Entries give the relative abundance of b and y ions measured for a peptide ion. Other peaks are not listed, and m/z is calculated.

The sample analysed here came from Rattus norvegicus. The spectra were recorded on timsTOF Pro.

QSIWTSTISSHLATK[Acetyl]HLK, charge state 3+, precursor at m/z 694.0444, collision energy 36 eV
peak 216.098 / 6 [b2]
peak 260.197 / 10 [y2]
peak 329.182 / 12 [b3]
peak 397.256 / 8 [y3]
peak 426.769 / 9 [y7²⁺]
peak 495.298 / 13 [y8²⁺]
peak 515.261 / 4 [b4]
peak 538.814 / 14 [y9²⁺]
peak 567.361 / 9 [y4]
peak 582.330 / 38 [y10²⁺]
peak 614.801 / 5 [b11²⁺]
peak 616.309 / 5 [b5]
peak 638.872 / 26 [y11²⁺]
peak 668.409 / 17 [y5]
peak 689.396 / 21 [y12²⁺]
peak 703.341 / 3 [b6]
peak 706.862 / 7 [b13²⁺]
peak 732.912 / 71 [y13²⁺]
peak 739.446 / 35 [y6]
peak 757.386 / 7 [b14²⁺]
peak 783.436 / 100 [y14²⁺]
peak 804.389 / 2 [b7]
peak 842.439 / 4 [b15²⁺]
peak 852.530 / 23 [y7]
peak 876.476 / 93 [y15²⁺]
peak 910.968 / 4 [b16²⁺]
peak 917.473 / 6 [b8]
peak 933.018 / 39 [y16²⁺]
peak 967.510 / 5 [b17²⁺]
peak 976.534 / 22 [y17²⁺]
peak 989.589 / 14 [y8]
peak 1004.505 / 4 [b9]
peak 1076.621 / 15 [y9]
peak 1163.653 / 17 [y10]
peak 1276.737 / 5 [y11]
peak 1377.785 / 4 [y12]
peak 1464.817 / 3 [y13]
peak 1565.865 / 5 [y14]

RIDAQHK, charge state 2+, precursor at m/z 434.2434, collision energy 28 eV
peak 284.172 / 30 [y2]
peak 385.219 / 34 [b3]
peak 412.230 / 24 [y3]
peak 456.257 / 64 [b4]
peak 483.267 / 22 [y4]
peak 584.315 / 100 [b5]
peak 598.294 / 13 [y5]
peak 711.378 / 21 [y6]
peak 721.374 / 29 [b6]

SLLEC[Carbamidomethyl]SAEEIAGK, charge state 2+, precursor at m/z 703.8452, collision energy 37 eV
peak 204.134 / 80 [y2]
peak 275.171 / 98 [y3]
peak 314.207 / 82 [b3]
peak 388.255 / 53 [y4]
peak 443.250 / 68 [b4]
peak 517.298 / 36 [y5]
peak 717.378 / 62 [y7]
peak 761.350 / 50 [b7]
peak 804.410 / 75 [y8]
peak 890.392 / 48 [b8]
peak 964.440 / 100 [y9]
peak 1019.435 / 53 [b9]
peak 1093.483 / 37 [y10]
peak 1132.519 / 50 [b10]
peak 1203.556 / 52 [b11]
peak 1206.567 / 9 [y11]

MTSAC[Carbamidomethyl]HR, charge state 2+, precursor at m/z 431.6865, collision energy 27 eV
peak 312.178 / 22 [y2]
peak 472.209 / 28 [y3]
peak 543.246 / 30 [y4]
peak 630.278 / 100 [y5]
peak 688.254 / 20 [b6]
peak 731.325 / 48 [y6]

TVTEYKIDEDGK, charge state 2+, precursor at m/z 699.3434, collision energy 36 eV
peak 201.123 / 69 [b2]
peak 302.171 / 80 [b3]
peak 448.204 / 50 [y4]
peak 594.277 / 44 [b5]
peak 676.315 / 100 [y6]
peak 722.372 / 47 [b6]
peak 804.410 / 45 [y7]
peak 967.473 / 30 [y8]
peak 1079.526 / 37 [b9]
peak 1096.516 / 41 [y9]
peak 1194.552 / 46 [b10]
peak 1197.563 / 20 [y10]

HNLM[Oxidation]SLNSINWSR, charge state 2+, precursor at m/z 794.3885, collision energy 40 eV
peak 365.193 / 54 [b3]
peak 512.229 / 100 [b4]
peak 562.273 / 48 [y4]
peak 675.357 / 79 [y5]
peak 762.389 / 96 [y6]
peak 826.388 / 80 [b7]
peak 876.432 / 70 [y7]
peak 913.420 / 96 [b8]
peak 1076.548 / 45 [y9]
peak 1223.584 / 21 [y10]
peak 1326.626 / 16 [b11]
peak 1336.668 / 95 [y11]
peak 1450.711 / 27 [y12]

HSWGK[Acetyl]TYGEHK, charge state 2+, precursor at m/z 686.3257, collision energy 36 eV
peak 225.098 / 63 [b2]
peak 284.172 / 100 [y2]
peak 411.178 / 48 [b3]
peak 413.214 / 78 [y3]
peak 468.199 / 41 [b4]
peak 470.236 / 52 [y4]
peak 633.299 / 58 [y5]
peak 638.305 / 25 [b5]
peak 734.347 / 71 [y6]
peak 739.352 / 9 [b6]
peak 902.416 / 43 [b7]
peak 904.452 / 74 [y7]
peak 959.437 / 34 [b8]
peak 961.474 / 62 [y8]
peak 1088.480 / 47 [b9]
peak 1147.553 / 38 [y9]
peak 1234.585 / 48 [y10]

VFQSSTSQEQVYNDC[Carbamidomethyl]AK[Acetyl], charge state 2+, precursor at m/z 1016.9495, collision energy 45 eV
peak 260.160 / 70 [y2]
peak 375.203 / 64 [b3]
peak 420.191 / 64 [y3]
peak 535.218 / 45 [y4]
peak 549.267 / 55 [b5]
peak 649.261 / 68 [y5]
peak 650.314 / 100 [b6]
peak 812.324 / 77 [y6]
peak 865.405 / 33 [b8]
peak 911.393 / 59 [y7]
peak 994.448 / 59 [b9]
peak 1039.451 / 46 [y8]
peak 1122.506 / 65 [b10]
peak 1168.494 / 22 [y9]
peak 1221.575 / 61 [b11]
peak 1384.638 / 34 [b12]
peak 1498.681 / 61 [b13]